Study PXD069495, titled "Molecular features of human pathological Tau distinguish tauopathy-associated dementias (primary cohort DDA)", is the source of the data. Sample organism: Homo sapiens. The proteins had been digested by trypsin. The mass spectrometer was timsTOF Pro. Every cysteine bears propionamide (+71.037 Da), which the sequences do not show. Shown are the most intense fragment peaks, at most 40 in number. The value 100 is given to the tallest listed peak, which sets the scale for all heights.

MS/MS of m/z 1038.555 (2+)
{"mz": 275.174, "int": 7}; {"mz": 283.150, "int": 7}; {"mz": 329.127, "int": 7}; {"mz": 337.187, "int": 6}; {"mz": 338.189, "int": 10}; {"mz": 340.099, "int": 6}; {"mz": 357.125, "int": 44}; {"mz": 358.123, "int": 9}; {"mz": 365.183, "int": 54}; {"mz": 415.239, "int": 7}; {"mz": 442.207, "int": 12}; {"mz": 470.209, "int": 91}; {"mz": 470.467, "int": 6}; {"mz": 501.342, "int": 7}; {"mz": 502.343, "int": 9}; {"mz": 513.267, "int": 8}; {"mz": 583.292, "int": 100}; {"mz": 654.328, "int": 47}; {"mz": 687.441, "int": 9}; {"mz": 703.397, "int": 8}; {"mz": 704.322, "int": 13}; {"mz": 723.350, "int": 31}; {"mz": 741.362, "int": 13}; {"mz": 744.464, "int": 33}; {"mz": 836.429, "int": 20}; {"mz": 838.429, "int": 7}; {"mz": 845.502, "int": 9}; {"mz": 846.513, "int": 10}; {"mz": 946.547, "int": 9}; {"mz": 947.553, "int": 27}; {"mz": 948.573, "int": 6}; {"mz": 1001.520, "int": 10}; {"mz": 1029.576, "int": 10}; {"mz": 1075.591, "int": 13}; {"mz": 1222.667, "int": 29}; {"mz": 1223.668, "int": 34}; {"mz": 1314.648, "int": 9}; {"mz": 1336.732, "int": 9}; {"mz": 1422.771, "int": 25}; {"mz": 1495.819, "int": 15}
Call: [Gln->pyro-Glu]-QACILASIFETTGSVLLGAK - 99%
Modifications: cyclisation to pyroglutamate on the N-terminus; Formula: C93H154N22O29S; Calculated monoisotopic mass: 2075.0973 Da; Share of listed intensity explained: 71%; Bond coverage: 13 of 19; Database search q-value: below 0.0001; Source protein: Sodium-dependent phosphate transporter 2 (SLC20A2, Q08357); Location: 46-65; Organism: Homo sapiens; Residues whose order the peaks leave open: Q1-C3, S14-V15, G18-K20
Fragment matches:
y3+: 275.174
a3+: 329.127
b3-NH3+: 340.099
b3+: 357.125
b4+: 470.209
y5+: 501.342
b5+: 583.292
b6+: 654.328
y7+: 687.441
b7-H2O+: 723.350
b7+: 741.362
y8+: 744.464
b8-H2O+: 836.429
y9+: 845.502
y9+ 13C: 846.513
y10+: 946.547
b9+: 1001.520
y11+: 1075.591
y12+: 1222.667
y12+ 13C: 1223.668
b12-H2O+: 1314.648
y14+: 1422.771